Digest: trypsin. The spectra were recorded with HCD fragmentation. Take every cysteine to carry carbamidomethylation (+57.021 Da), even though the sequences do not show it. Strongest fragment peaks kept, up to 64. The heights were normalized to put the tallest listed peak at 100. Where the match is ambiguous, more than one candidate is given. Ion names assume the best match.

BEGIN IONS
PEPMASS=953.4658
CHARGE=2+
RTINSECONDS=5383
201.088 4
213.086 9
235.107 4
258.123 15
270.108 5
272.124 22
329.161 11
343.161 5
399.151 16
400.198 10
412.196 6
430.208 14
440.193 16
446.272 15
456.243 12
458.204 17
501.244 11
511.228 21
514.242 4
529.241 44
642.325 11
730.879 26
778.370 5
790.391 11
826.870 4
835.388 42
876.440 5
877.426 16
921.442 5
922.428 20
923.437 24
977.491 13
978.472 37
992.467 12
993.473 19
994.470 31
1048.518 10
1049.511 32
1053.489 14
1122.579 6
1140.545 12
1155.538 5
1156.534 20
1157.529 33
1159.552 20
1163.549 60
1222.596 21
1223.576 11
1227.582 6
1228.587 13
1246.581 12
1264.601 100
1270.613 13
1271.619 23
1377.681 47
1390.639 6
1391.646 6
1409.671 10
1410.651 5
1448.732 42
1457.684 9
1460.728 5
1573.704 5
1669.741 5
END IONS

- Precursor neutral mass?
  Take the m/z, subtract 1.00728, multiply what remains by 2, and you get 1904.917 Da.

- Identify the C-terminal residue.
  It is lysine (K).

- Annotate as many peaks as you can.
  1264.60,y13
1163.55,y12
1377.68,y14
529.24,b5
1448.73,y15
978.47,y10
1049.51,y11
272.12,b3
511.23,b5-H2O
1156.53,b12-NH3
458.20,b4
440.19,b4-H2O
877.43,y9
258.12,internal-AW
430.21,y9-H2O++
1246.58,y13-H2O
642.33,b6
329.16,internal-AAW
790.39,y8
501.24,a5
400.20,internal-AAWA
1155.54,b12-H2O
201.09,b2

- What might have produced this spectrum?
  EAAWAITNATSGGSAEQ(deam)IK
Conf.: 0.99

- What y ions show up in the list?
  y8, y9, y10, y11, y12, y13, y14 and y15.

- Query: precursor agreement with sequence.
  Compared with the calculated m/z (953.4631), the error amounts to +2.9 ppm.